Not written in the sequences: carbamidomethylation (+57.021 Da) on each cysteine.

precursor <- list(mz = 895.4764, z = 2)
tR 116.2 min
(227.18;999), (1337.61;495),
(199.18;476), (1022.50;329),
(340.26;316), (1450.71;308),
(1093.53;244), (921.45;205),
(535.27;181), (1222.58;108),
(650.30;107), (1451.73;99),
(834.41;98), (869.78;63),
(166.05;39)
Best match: LLLLDEATSALDTASEK (prob. 0.99)
Formula: C77H132N18O30; Calculated mass: 1788.9357 Da; Explained intensity: 87%; Bond coverage: 10 of 16; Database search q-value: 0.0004; Observed mass: 1788.938 Da
Annotation:
ion	m/z
a2	199.18
b2	227.18
b3	340.26
y5	535.27
y6	650.30
y8	834.41
y9	921.45
y10	1022.50
y11	1093.53
y12	1222.58
y13	1337.61

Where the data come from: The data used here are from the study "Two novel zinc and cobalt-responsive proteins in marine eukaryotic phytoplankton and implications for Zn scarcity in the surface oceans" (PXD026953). Sample details: organism: Thalassiosira pseudonana; strain: CCMP1335; material: whole cells; treatment: cobalt added (no zinc); time: log phase; medium: EDTA-buffered trace metal seawater medium. Proteins were subjected to digestion with trypsin. The mass spectrometer was Q Exactive.